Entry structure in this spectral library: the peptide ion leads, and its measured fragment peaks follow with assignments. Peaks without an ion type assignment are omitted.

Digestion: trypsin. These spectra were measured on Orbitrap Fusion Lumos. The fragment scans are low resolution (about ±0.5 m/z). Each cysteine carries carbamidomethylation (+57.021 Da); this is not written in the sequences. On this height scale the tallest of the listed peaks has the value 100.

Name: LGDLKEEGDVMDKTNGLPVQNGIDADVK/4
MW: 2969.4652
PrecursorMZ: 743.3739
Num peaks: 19
129.2 72 y_1-H2O
147.1 38 y_1
246.1 84 y_2
286.2 86 b_3
361.2 32 y_3
432.2 50 y_4
547.3 75 y_5
548.2 21 y_5 isotope
578.3 27 y_11++
656.4 27 b_6
717.3 69 y_7
718.3 35 y_7 isotope
757.5 20 b_14-H2O++ or a_7
785.4 36 b_7
831.3 82 y_8
832.3 52 y_8 isotope
852.0 100 b_16++
908.7 39 b_17++
957.4 23 b_9
Conf.: 99%

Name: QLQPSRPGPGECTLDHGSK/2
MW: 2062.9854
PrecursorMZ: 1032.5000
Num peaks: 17
101.0 9 a_1
110.1 65 Imm-H
214.2 23 a_2
224.1 15 b_2-H2O
225.1 18 b_2-NH3
242.1 25 b_2
291.2 16 y_3
352.1 30 b_3-H2O
410.2 17 y_4-H2O
428.2 100 y_4
543.3 26 y_5
710.2 14 b_6
757.3 9 y_7
847.8 20 y_16++
903.1 22 y_17-H2O++
915.9 25 b_17++
1636.7 23 b_15
Conf.: 99%